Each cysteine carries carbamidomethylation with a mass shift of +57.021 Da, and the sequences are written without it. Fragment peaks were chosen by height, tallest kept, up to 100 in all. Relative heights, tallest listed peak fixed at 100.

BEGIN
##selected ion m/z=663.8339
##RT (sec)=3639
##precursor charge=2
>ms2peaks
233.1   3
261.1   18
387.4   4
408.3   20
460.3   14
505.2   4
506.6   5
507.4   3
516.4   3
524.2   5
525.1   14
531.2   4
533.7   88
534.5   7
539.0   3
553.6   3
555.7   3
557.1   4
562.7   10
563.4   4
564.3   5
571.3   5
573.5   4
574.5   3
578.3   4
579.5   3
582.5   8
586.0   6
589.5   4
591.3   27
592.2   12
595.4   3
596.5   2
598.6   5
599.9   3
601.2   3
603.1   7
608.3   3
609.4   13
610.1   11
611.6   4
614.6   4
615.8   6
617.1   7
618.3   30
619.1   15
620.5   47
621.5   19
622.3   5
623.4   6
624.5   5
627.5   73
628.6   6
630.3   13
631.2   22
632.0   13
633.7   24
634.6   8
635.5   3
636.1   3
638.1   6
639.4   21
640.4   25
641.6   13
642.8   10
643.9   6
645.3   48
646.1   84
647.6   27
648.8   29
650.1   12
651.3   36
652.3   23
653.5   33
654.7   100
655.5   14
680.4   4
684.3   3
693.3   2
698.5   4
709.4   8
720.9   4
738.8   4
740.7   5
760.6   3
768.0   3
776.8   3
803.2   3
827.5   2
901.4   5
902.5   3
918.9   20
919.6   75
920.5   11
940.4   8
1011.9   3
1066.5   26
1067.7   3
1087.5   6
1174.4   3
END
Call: MEFPLNAHFSK(+6.02), very strong
Modified residues: a heavy SILAC label on K11; Chemical formula: C55[13C]6H89N15O16S; Calculated mass: 1325.6534 Da; Precursor error: -0.1 ppm; Intensity explained: 31%; Bond coverage: 7 of 10; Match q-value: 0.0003; Protein's organism: Mus musculus; Neutral mass: 1325.653 Da; Stretches of unproven order: M1-E2, A7-H8, S10-K11
Peak labels: y3 at 387.4, y5 at 595.4, y6 at 709.4, y8 at 919.6, y8 2+ at 460.3, y9 at 1066.5, y9 2+ at 533.7, b2 at 261.1, b3 at 408.3, b4 at 505.2, b5 at 618.3, b8 at 940.4, b9 at 1087.5, y5-NH3 at 578.3, a2 at 233.1, precursor-H2O 2+ at 654.7, y8 isotope at 920.5

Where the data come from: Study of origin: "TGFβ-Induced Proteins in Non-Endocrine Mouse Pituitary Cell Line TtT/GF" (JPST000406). The sample is from Mus musculus. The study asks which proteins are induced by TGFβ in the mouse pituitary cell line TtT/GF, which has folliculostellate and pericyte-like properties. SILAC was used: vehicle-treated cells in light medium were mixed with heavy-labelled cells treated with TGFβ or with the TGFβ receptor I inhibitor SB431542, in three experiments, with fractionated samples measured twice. Recorded for this sample: strain: TtT/GF; material: cultured cells; silac mix: vehicle (light) and SB431542 TGFβ receptor I inhibitor (heavy); fraction: fraction 15. Digestion enzyme: trypsin. Instrument used: LTQ Orbitrap. MS2 resolution: low (0.5 m/z tolerance).